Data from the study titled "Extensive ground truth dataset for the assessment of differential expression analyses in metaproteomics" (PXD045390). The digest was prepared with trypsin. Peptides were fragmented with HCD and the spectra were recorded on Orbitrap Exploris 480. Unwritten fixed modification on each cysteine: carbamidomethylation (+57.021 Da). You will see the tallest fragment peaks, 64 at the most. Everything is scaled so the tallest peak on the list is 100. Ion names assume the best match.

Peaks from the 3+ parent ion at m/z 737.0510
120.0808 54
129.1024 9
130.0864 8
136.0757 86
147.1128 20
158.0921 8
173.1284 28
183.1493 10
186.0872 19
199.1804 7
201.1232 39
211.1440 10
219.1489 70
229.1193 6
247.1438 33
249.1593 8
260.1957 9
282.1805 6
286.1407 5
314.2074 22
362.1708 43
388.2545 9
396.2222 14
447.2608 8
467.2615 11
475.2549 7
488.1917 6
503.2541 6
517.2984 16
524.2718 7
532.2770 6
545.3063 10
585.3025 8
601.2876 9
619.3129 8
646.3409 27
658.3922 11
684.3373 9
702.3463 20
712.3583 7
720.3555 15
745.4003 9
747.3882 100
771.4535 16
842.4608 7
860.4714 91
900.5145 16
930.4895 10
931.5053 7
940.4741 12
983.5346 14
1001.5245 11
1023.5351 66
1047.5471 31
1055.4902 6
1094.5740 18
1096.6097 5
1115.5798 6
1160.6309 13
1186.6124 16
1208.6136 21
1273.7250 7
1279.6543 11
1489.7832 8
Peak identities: y1 +K = 147.11; y2 +L = 260.20; y3 +Q = 388.25; y4 +E = 517.30; y5 +E = 646.34; y6 +T = 747.39; y7 +L = 860.47; y8 +Y = 1023.54; y9 +A = 1094.57; y10 +N = 1208.61; y11 +A = 1279.65; y13 +PL = 1489.78; y13^2+ = 745.40; b2 +FV = 247.14; b3 +D = 362.17; b4 +L = 475.25; b5 +G = 532.28; b6 +S = 619.31; b7 +T = 720.36; b9 +PL = 930.49; b10 +A = 1001.52; b11 +N = 1115.58; b12 +A = 1186.61; y1-H2O = 129.10; y1-NH3 = 130.09; y7-H2O = 842.46; b7-H2O = 702.35; a2 = 219.15; a4 = 447.26; AN-CO internal = 158.09; PL-CO internal = 183.15; AN internal = 186.09; PL internal = 211.14; DL internal = 229.12; PLA internal = 282.18; DLG internal = 286.14; PLAN internal = 396.22; PLANA internal = 467.26; imm. F = 120.08; imm. Y = 136.08
Proposed peptides:
* FVDLGSTPLANAYLTEEQLK (almost certain)
Modified residues: none | Monoisotopic mass: 2208.1314 Da | Share of listed intensity explained: 75% | Bond coverage: 17 of 19 | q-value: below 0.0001
Probable co-eluting peptide: TVLIM[Oxidation]ELINNVAK, 2+, precursor 737.42. Ions: b2 = 201.12; b3 = 314.21; y5 = 545.31; y6 = 658.39; y8 = 900.51; y9 = 1047.55; y10 = 1160.63; y11 = 1273.73